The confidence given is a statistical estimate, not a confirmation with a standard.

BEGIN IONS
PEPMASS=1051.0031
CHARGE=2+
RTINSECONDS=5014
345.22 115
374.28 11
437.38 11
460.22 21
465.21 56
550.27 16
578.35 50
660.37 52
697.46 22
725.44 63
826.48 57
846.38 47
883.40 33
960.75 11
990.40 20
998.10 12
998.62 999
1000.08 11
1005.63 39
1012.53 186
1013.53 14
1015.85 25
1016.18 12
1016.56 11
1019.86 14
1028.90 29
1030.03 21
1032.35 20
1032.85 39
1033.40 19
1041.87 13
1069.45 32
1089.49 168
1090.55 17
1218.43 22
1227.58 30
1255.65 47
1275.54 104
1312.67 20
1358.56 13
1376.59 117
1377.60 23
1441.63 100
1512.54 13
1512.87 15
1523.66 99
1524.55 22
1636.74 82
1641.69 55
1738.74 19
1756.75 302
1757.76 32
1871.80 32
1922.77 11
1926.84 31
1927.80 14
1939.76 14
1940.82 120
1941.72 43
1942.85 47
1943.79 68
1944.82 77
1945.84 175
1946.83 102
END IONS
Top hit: (tmtpro)-C(cam)LFTGEGWGEAEDGLR
Match confidence: confident
Alternative assignments: none in contention
Explained intensity: 51%; Cleavages seen: 13 of 15; From protein: Uncharacterized protein (KY5_6393c, A0A291QI72); Position in protein: 58-73; Species: Streptomyces formicae; Neutral mass: 2099.992 Da; Order taken from the database: A11-E12, G14-L15
Marked peaks:
345.22,y3
460.22,y4
465.21,b1
550.27,a2
578.35,b2
660.37,y6
697.46,a3
725.44,b3
826.48,b4
846.38,y8
883.40,b5
1012.53,b6
1013.53,b6 M+1
1032.35,y9
1069.45,b7
1089.49,y10
1090.55,y10 M+1
1218.43,y11
1227.58,a8
1255.65,b8
1275.54,y12
1312.67,b9
1358.56,y13-H2O
1376.59,y13
1377.60,y13 M+1
1441.63,b10
1523.66,y14
1524.55,y14 M+1
1636.74,y15
1641.69,b12
1738.74,b13-H2O
1756.75,b13
1757.76,b13 M+1
1926.84,b15
1927.80,b15 M+1

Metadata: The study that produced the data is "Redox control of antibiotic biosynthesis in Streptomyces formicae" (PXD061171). The sample material stems from Streptomyces formicae. Recorded for this sample: material: whole-cell biomass; medium: SFM agar; time: 5 days growth. The protease here was trypsin. Instrument = Orbitrap Eclipse; fragmentation = CID. Low-resolution MS/MS; allow 0.5 m/z on fragment masses.